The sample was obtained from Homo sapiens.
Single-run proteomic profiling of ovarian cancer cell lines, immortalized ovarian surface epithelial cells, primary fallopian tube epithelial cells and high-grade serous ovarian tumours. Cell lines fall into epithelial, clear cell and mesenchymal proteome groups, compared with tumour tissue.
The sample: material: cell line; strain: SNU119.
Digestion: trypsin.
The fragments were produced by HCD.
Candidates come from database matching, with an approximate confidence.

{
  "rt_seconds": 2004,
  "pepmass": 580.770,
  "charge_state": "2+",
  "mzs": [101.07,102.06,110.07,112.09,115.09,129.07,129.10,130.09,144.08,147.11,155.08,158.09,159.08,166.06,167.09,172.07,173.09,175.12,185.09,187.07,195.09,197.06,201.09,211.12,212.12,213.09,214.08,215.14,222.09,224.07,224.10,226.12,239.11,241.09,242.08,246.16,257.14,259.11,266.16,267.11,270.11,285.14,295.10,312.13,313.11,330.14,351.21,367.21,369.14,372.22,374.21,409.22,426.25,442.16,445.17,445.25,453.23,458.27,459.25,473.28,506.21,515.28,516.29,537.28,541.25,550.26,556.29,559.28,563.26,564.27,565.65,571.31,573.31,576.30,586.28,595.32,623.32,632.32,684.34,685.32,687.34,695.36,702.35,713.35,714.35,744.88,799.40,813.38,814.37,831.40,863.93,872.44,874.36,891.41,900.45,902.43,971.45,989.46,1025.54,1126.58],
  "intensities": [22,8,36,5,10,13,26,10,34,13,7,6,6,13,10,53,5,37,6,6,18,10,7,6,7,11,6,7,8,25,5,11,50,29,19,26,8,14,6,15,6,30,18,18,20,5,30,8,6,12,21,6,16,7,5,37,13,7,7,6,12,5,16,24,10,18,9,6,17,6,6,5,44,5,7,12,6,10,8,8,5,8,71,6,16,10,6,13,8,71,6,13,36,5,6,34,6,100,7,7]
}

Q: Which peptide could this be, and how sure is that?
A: (+43.01)-QSAEEQAQAR
Confidence: 99%

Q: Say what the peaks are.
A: 101.07 imm Q, 102.06 imm E, 112.09 imm R-NH3, 144.08 a1, 158.09 y1-NH3, 159.08 SA internal, 172.07 b1, 173.09 AE-CO internal, 175.12 y1, 201.09 AE internal, 241.09 b2-H2O, 242.08 b2-NH3, 246.16 y2, 259.11 b2, 312.13 b3-H2O, 313.11 b3-NH3, 330.14 b3, 374.21 y3, 442.16 b4-NH3, 445.25 y4, 556.29 y5-NH3, 573.31 y5, 684.34 y6-H2O, 685.32 y6-NH3, 702.35 y6, 813.38 y7-H2O, 814.37 y7-NH3, 831.40 y7, 902.43 y8, 971.45 y9-H2O, 989.46 y9
Likely also present: FHC(+57.02)QC(+57.02)PPGR, charge 2, m/z 579.75; its peaks: 426.25 y4, 445.17 b3, 586.28 y5, 874.36 y7